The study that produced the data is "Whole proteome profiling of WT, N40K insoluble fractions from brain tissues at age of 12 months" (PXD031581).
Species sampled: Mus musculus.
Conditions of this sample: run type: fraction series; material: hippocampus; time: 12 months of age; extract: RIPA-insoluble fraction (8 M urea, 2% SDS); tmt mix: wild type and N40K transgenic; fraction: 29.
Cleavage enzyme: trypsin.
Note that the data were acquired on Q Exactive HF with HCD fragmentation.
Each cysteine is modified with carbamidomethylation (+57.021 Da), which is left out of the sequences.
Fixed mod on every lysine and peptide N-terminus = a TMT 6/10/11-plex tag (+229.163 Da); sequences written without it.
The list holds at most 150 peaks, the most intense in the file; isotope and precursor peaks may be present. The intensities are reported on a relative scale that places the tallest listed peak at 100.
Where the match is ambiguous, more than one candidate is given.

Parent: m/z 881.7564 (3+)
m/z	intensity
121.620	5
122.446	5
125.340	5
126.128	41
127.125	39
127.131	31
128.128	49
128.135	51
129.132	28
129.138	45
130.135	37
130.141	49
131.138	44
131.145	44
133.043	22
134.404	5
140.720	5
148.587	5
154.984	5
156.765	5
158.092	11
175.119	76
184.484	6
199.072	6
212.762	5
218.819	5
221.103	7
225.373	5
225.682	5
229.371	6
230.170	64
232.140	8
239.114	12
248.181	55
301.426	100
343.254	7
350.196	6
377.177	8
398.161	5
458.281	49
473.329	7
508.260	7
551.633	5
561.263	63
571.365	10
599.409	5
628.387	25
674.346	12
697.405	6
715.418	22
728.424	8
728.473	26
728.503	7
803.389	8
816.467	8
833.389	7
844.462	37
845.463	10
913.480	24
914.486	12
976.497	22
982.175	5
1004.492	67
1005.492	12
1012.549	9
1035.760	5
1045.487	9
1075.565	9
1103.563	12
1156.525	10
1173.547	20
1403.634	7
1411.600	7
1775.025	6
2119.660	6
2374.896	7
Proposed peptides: {"LDLGSECVHTEQNQELPSSDR": 0.99}
PTMs: only the fixed ones
Formula: C105[13C]4H176N31[15N]O42S
Precursor mass error: +1.1 ppm
Bonds covered: 16 of 20
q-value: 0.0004
Neutral mass: 2642.247 Da
Interpreted peaks: 126.128: tag reporter, 127.125: tag reporter, 127.131: tag reporter, 128.128: tag reporter, 128.135: tag reporter, 129.132: tag reporter, 129.138: tag reporter, 130.135: tag reporter, 130.141: tag reporter, 131.138: tag reporter, 131.145: tag reporter, 133.043: immonium C(cam), 158.092: y1-NH3, 175.119: y1, 221.103: internal HT-H2O, 230.170: cleaved tag, 239.114: internal HT, 343.254: b1, 377.177: y3, 458.281: b2, 561.263: y5, 571.365: b3, 628.387: b4, 674.346: y6, 697.405: b5-H2O, 715.418: b5, 803.389: y7, 816.467: a6, 844.462: b6, 845.463: b6 iso1, 976.497: a7, 1004.492: b7, 1005.492: b7 iso1, 1045.487: y9, 1075.565: a8, 1103.563: b8, 1156.525: y10-NH3, 1173.547: y10, 1403.634: y12